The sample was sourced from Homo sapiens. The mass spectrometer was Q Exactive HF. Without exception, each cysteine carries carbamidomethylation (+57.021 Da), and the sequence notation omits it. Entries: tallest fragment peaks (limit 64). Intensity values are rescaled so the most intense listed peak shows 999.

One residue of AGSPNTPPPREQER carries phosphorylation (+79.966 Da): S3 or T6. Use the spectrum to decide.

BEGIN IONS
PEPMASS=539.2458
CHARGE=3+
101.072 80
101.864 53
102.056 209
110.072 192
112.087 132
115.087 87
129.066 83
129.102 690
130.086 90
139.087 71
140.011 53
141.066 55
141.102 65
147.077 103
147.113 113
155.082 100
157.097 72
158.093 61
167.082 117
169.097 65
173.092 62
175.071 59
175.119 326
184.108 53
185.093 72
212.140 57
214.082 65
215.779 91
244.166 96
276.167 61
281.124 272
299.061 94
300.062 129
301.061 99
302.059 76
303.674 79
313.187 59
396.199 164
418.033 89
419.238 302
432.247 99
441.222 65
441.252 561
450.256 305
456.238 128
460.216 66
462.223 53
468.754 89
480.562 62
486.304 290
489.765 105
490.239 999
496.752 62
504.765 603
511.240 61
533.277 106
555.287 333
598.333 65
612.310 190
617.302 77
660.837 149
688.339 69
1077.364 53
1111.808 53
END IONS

Putting the modification on S3 matches y9++ at 555.287, y10++ at 612.310 and y11++ at 660.837; putting it on T6 does not. The location is S3: AGS(ph)PNTPPPREQER.

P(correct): 0.99
Interpreted peaks:
101.072 → a2
102.056 → immonium E
112.087 → immonium R-NH3
129.066 → b2
158.093 → y1-NH3
175.119 → y1
456.238 → y7++
504.765 → y8++
555.287 → y9++
612.310 → y10++
660.837 → y11++